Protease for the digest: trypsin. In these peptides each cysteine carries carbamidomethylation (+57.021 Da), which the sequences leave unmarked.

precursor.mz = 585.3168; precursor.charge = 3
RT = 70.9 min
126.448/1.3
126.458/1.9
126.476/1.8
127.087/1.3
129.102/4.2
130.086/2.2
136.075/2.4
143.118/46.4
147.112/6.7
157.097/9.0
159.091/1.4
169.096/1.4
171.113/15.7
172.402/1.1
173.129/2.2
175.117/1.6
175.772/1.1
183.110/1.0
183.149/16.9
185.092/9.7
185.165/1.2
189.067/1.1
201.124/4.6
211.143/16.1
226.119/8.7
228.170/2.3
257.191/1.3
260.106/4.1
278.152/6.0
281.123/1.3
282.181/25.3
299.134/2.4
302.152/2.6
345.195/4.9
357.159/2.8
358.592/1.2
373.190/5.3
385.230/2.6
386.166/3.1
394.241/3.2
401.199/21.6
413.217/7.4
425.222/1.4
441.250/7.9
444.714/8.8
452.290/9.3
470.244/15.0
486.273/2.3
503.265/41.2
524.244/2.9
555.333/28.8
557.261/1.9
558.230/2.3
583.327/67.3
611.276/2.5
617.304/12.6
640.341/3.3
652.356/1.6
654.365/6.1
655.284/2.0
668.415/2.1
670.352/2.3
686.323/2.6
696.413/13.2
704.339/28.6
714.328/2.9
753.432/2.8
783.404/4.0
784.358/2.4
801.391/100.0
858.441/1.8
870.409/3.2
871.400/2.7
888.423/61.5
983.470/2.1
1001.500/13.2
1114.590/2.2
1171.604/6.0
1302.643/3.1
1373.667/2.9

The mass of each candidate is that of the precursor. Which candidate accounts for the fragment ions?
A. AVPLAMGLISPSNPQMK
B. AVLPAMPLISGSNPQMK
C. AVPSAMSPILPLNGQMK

AVPLAMGLISPSNPQMK, labeled A.

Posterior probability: 99%
Annotated peaks:
ion	m/z
y1-18	129.102
y1-17	130.086
a2	143.118
y1	147.112
int SP-28	157.097
b2	171.113
int IS-28	173.129
int IS-18	183.110
int PL-28	183.149
int SP	185.092
int MG	189.067
int IS	201.124
int PL	211.143
int PQ	226.119
int QM	260.106
y2	278.152
int PSN-18	281.123
int PLA	282.181
int PSN	299.134
int MGL	302.152
int PQM	357.159
int LAMG	373.190
int SPSN	386.166
y7^2	401.199
int PLAM	413.217
y8^2	444.714
b5	452.290
int PLAMG	470.244
y4	503.265
int PSNPQ	524.244
a6	555.333
b6	583.327
y5	617.304
b7	640.341
int PSNPQM	655.284
y6-18	686.323
y6	704.339
b8	753.432
y15-18^2	783.404
y7-17	784.358
y7	801.391
y8-18	870.409
y8-17	871.400
y8	888.423
y9	1001.500
y10	1114.590
y11	1171.604
y12	1302.643